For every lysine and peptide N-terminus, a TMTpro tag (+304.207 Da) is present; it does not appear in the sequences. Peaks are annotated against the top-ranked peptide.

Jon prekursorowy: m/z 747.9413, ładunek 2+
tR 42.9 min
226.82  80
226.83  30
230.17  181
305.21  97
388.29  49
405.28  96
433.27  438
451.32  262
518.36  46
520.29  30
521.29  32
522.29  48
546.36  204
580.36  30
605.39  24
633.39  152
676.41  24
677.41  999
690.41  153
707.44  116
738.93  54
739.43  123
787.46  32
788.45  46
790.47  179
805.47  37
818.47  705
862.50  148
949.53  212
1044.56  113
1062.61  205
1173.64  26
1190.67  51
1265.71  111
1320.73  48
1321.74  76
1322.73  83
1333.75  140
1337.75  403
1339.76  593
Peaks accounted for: 451.32 = y1 | 580.36 = y2 | 677.41 = y3 | 805.47 = y4 | 862.50 = y5 | 949.53 = y6 | 1062.61 = y7 | 433.27 = b1 | 546.36 = b2 | 633.39 = b3 | 690.41 = b4 | 818.47 = b5 | 1044.56 = b7 | 787.46 = y4-H2O | 788.45 = y4-NH3 | 405.28 = a1 | 518.36 = a2 | 605.39 = a3 | 790.47 = a5 | 738.93 = precursor-H2O(2+) | 739.43 = precursor-NH3(2+) | 305.21 = cleaved tag
What it could be:
- QLSGQPEK [secure]
Elemental formula: C53[13C]14H113N13[15N]4O20; Calculated monoisotopic mass: 1493.8699 Da; Bond coverage: 7 of 7; Residues the ladder does not order: none

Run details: The protease used was trypsin. Analysis was carried out on Orbitrap Fusion Lumos.